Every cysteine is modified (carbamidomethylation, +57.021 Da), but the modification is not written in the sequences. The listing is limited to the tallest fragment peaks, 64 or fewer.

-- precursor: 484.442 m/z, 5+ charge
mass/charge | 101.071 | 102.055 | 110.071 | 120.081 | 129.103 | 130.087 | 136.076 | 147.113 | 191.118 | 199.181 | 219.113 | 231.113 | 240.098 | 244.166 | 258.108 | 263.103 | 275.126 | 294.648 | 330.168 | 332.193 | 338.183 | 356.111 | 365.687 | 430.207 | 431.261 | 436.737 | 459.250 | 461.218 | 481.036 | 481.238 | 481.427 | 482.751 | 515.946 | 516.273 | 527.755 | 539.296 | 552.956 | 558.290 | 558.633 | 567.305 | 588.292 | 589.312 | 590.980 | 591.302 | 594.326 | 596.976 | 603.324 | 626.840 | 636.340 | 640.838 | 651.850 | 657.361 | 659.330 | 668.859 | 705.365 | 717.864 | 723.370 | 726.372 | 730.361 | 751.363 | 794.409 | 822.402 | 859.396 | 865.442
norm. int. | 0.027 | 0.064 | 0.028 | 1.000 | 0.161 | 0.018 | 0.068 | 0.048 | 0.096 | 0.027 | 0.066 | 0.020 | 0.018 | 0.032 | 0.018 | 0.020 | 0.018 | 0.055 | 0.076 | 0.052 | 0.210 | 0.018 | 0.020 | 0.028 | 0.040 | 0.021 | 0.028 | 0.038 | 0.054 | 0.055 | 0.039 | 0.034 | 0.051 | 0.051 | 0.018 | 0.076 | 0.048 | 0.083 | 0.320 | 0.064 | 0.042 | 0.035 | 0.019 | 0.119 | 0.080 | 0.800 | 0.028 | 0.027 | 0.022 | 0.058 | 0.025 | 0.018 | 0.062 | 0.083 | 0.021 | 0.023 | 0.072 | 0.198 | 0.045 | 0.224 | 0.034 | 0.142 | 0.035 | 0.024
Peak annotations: 147.11 = y1 +K, 461.22 = y4 +PCG, 231.11 = y4^2, 516.27 = y9^2, 730.36 = y18^3, 129.10 = y1-18, 130.09 = y1-17, 481.04 = p-17^5, 430.21 = internal-WKD, 102.06 = imm. E, 110.07 = imm. H, 120.08 = imm. F, 481.24 = p-17^5 isotope
Best candidate: KTDESEHFVWKDDIKVPCGK
Confidence: 0.60
Alternative assignments: something else (prob. 0.40)
Measured neutral mass: 2417.174 Da
Looks chimeric with: HHLAEAAEYVGQK [z=3] - 275.13 = b2, 332.19 = y3, 431.26 = y4, 459.25 = b4, 588.29 = b5, 594.33 = y5, 659.33 = b6, 723.37 = y6, 794.41 = y7, 865.44 = y8

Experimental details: Recorded for this sample: material: tempeh; extract: SDS lysate, S-Trap tryptic peptides. The protease used was trypsin. The fragmentation method was HCD, and the measurements were made on Orbitrap Exploris 480.